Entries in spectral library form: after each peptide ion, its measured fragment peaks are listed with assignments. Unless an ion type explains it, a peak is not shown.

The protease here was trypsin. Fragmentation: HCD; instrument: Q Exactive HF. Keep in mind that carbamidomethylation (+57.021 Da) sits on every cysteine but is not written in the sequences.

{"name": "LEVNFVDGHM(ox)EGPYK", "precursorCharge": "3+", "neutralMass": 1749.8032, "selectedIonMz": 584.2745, "peakList": [[102.055, 2800, "Imm-E"], [110.072, 803, "Imm-H"], [120.081, 4384, "Imm-F"], [129.103, 3247, "y1-18"], [130.086, 1526, "y1-17"], [136.076, 2389, "Imm-Y"], [147.112, 3296, "y1"], [215.139, 9999, "a2"], [243.134, 7519, "b2"], [361.187, 1608, "internal-VNF"], [407.224, 1979, "y3"], [493.222, 1061, "y9-64^2+"], [525.220, 955, "y9^2+"], [648.287, 1520, "y11^2+"], [705.312, 2488, "y12^2+"], [934.401, 1210, "y8"], [1049.426, 2544, "y9"]]}
Est. probability: 0.99

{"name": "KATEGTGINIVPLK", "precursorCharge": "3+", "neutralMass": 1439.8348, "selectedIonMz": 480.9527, "peakList": [[102.056, 402, "Imm-E"], [129.103, 2319, "y1-18"], [130.087, 1389, "y1-17"], [141.066, 331, "internal-GT-18"], [143.118, 1499, "internal-GI-28"], [147.113, 3161, "y1"], [159.077, 198, "internal-GT"], [169.133, 263, "internal-VP-28"], [171.113, 483, "internal-GI"], [179.128, 186, "y3^2+"], [183.113, 497, "b2-17"], [183.149, 2010, "internal-PL-28"], [185.165, 213, "internal-IV-28"], [197.129, 460, "internal-VP"], [200.140, 2219, "b2"], [211.144, 1515, "internal-PL"], [213.159, 251, "internal-IV"], [228.135, 1948, "internal-IN"], [231.097, 197, "internal-TE"], [260.197, 1242, "y2"], [283.178, 224, "b3-18"], [285.155, 220, "internal-GIN"], [285.648, 933, "b6-18^2+"], [301.187, 424, "b3"], [310.212, 285, "internal-IVP"], [314.158, 679, "b7-18^2+"], [327.202, 546, "internal-NIV"], [339.240, 445, "y3-18"], [357.250, 9999, "y3"], [430.228, 208, "b4"], [456.319, 3110, "y4"], [469.241, 263, "b5-18"], [487.253, 505, "b5"], [569.405, 826, "y5"], [570.289, 312, "b6-18"], [627.311, 1892, "b7-18"], [645.321, 4016, "b7"], [666.415, 432, "y6-17"], [683.446, 2473, "y6"], [730.410, 347, "a8"], [740.390, 253, "b8-18"], [758.404, 917, "b8"], [872.443, 1116, "b9"]]}
Est. probability: 0.99

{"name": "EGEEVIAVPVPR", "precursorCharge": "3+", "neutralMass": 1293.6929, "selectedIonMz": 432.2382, "peakList": [[102.055, 701, "a1"], [112.087, 253, "Imm-R-17"], [143.118, 362, "internal-AV-28"], [157.134, 249, "internal-IA-28"], [158.093, 244, "y1-17"], [159.077, 202, "a2"], [169.061, 285, "b2-18"], [169.134, 1775, "internal-VP-28"], [171.113, 254, "internal-AV"], [175.119, 1337, "y1"], [185.129, 261, "internal-IA"], [186.124, 180, "y3^2+"], [187.071, 561, "b2"], [197.128, 852, "internal-VP"], [201.123, 503, "internal-EV-28"], [229.118, 419, "internal-EV"], [234.650, 2417, "y4^2+"], [241.082, 740, "internal-EE-18"], [254.162, 243, "y2-18"], [255.145, 2475, "y2-17"], [259.093, 524, "internal-EE"], [272.172, 3064, "y2"], [298.103, 712, "b3-18"], [316.114, 888, "b3"], [324.191, 163, "internal-EVI-18"], [342.202, 215, "internal-EVI"], [358.160, 209, "internal-EEV"], [371.240, 515, "y3"], [415.180, 475, "internal-GEEV"], [427.147, 1169, "b4-18"], [445.158, 553, "b4"], [451.270, 247, "y4-17"], [468.293, 9999, "y4"], [516.232, 194, "a5"], [526.214, 899, "b5-18"], [544.225, 920, "b5"], [567.363, 529, "y5"], [629.317, 177, "a6"], [638.397, 982, "y6"], [639.297, 276, "b6-18"], [657.309, 382, "b6"], [728.347, 284, "b7"]]}
Est. probability: 0.99

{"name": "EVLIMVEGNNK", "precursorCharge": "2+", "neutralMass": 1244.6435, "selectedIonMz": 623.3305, "peakList": [[102.055, 988, "a1"], [104.053, 627, "Imm-M"], [129.102, 1930, "y1-18"], [130.087, 619, "y1-17"], [147.113, 1474, "y1"], [199.181, 2676, "internal-LI-28"], [201.124, 9999, "a2"], [203.122, 793, "internal-MV-28"], [211.108, 1437, "b2-18"], [217.137, 760, "internal-IM-28"], [227.176, 1357, "internal-LI"], [229.118, 9965, "b2"], [231.117, 399, "internal-MV"], [244.130, 360, "y2-17"], [245.132, 853, "internal-IM"], [261.156, 1186, "y2"], [324.192, 1974, "b3-18"], [342.203, 3610, "b3"], [358.173, 340, "y3-17"], [358.214, 872, "internal-LIM"], [360.157, 617, "internal-MVE"], [375.200, 605, "y3"], [415.197, 310, "y4-17"], [427.294, 271, "a4"], [432.220, 3191, "y4"], [437.277, 1407, "b4-18"], [455.287, 415, "b4"], [543.254, 717, "y5-18"], [561.263, 3112, "y5"], [643.311, 350, "y6-17"], [660.332, 3747, "y6"], [774.343, 571, "y7-17"], [791.370, 7992, "y7"], [904.455, 3464, "y8"], [1017.542, 2208, "y9"]]}
Est. probability: 0.99

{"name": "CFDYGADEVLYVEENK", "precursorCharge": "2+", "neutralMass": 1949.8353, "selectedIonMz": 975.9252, "peakList": [[120.081, 1528, "Imm-F"], [129.102, 901, "y1-18"], [133.043, 3078, "a1"], [136.076, 2685, "Imm-Y"], [147.112, 571, "y1"], [229.118, 508, "internal-EV"], [244.128, 731, "y2-17"], [259.092, 531, "internal-EE"], [261.156, 2428, "y2"], [280.111, 9999, "a2"], [308.106, 2778, "b2"], [372.185, 845, "y3-18"], [373.135, 765, "internal-EEN"], [390.200, 774, "y3"], [405.121, 444, "b3-18"], [423.133, 8241, "b3"], [501.229, 1032, "y4-18"], [519.242, 2944, "y4"], [558.202, 572, "a4"], [586.201, 552, "b4"], [618.314, 2196, "y5"], [781.375, 2273, "y6"], [894.464, 2367, "y7"], [958.319, 534, "b8"], [993.518, 684, "y8"], [1237.580, 1542, "y10"], [1308.612, 1000, "y11"], [1365.660, 2837, "y12"], [1528.694, 1029, "y13"], [1643.713, 1279, "y14"]]}
Est. probability: 0.99

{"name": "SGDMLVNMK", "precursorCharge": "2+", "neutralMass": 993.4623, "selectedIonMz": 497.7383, "peakList": [[104.053, 3547, "Imm-M"], [117.066, 4577, "a2"], [127.051, 371, "b2-18"], [129.102, 3991, "y1-18"], [130.086, 1462, "y1-17"], [145.061, 7289, "b2"], [147.113, 3474, "y1"], [173.056, 345, "internal-GD"], [185.164, 504, "internal-LV-28"], [213.159, 637, "internal-LV"], [214.119, 1546, "internal-VN"], [217.137, 1031, "internal-ML-28"], [218.096, 784, "internal-NM-28"], [219.080, 1516, "internal-DM-28"], [242.077, 471, "b3-18"], [245.132, 995, "internal-ML"], [246.090, 537, "internal-NM"], [247.074, 1470, "internal-DM"], [260.087, 9999, "b3"], [260.144, 403, "y2-18"], [261.123, 792, "y2-17"], [278.153, 2915, "y2"], [304.098, 637, "internal-GDM"], [327.201, 1462, "internal-LVN"], [344.200, 288, "internal-MLV"], [345.159, 372, "internal-VNM"], [360.157, 942, "internal-DML"], [375.168, 1428, "y3-17"], [391.127, 519, "b4"], [392.196, 4543, "y3"], [458.243, 360, "internal-MLVN"], [474.237, 452, "y4-17"], [476.217, 422, "a5"], [486.201, 286, "b5-18"], [491.265, 4646, "y4"], [504.208, 262, "b5"], [604.348, 4216, "y5"], [735.390, 2397, "y6"], [850.417, 1223, "y7"], [907.436, 927, "y8"]]}
Est. probability: 0.99